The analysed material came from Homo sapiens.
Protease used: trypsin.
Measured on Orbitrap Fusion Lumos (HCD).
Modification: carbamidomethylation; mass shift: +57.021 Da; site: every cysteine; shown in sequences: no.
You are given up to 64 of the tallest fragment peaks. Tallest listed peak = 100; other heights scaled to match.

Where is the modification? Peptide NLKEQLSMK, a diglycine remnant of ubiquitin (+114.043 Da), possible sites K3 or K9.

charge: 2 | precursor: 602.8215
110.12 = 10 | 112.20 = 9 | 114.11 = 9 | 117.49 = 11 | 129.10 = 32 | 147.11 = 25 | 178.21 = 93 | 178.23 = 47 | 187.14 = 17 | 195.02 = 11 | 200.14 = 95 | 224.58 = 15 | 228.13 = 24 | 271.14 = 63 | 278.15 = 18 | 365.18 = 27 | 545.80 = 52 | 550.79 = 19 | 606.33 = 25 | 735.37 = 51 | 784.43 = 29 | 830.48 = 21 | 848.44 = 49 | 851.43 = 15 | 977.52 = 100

K3 accounts for y1 at 147.11, y3 at 365.18 and y6 at 735.37, which K9 cannot do. It sits on K3: NLK[GG]EQLSMK.

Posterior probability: 0.99
Assigned peaks: 129.10: y1-H2O, 147.11: y1, 200.14: a2, 228.13: b2, 278.15: y2, 365.18: y3, 545.80: y8++, 606.33: y5, 735.37: y6, 977.52: y7